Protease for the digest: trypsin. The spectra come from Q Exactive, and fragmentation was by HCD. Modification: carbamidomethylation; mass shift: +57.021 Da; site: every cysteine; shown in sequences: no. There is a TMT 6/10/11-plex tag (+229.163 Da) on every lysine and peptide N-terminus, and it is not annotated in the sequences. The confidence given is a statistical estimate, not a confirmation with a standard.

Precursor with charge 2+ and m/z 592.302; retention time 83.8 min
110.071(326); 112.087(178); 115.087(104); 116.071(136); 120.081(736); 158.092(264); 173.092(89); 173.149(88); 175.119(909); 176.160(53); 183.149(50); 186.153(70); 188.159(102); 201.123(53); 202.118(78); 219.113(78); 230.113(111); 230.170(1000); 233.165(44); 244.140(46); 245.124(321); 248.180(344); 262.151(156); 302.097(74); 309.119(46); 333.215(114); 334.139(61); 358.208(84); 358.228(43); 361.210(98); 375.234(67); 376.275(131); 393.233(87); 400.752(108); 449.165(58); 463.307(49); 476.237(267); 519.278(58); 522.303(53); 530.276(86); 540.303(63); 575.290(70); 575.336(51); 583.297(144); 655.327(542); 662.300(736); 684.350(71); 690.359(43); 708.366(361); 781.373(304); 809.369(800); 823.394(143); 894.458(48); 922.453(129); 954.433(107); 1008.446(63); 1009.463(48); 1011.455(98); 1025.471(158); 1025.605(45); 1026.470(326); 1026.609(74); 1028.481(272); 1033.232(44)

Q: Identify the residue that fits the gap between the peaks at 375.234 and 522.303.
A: The gap amounts to 147.069; the matching residue is phenylalanine (F) at residue mass 147.068.

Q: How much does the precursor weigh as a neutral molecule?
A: From (m/z − 1.00728) × 2 we get 1182.589 Da.

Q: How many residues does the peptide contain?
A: 8 residues in total.

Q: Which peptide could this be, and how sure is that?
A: MDDAFISR (firm)

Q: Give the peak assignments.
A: {"230.170": "cleaved tag", "175.119": "y1+", "809.369": "b5+", "120.081": "imm. F", "662.300": "b4+", "708.366": "y6+", "245.124": "y2-NH3+", "781.373": "a5+", "476.237": "b2+", "158.092": "y1-NH3+", "112.087": "imm. R-NH3", "262.151": "y2+", "583.297": "precursor-H2O++", "823.394": "y7+", "922.453": "b6+", "333.215": "a1+", "361.210": "b1+", "358.208": "y3-NH3+", "219.113": "internal AF", "302.097": "internal DDA", "375.234": "y3+", "334.139": "internal DAF", "449.165": "internal DDAF", "522.303": "y4+", "201.123": "internal IS", "894.458": "a6+", "244.140": "y2-H2O+", "690.359": "y6-H2O+"}

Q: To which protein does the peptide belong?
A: Protein mono-ADP-ribosyltransferase PARP4 (Parp4, E9PYK3), residues 1899 to 1906.

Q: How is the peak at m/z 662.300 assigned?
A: m/z 662.300 represents b4+, namely the first 4 residues (MDDA), charge 1+.

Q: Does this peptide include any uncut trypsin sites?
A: No missed cleavages.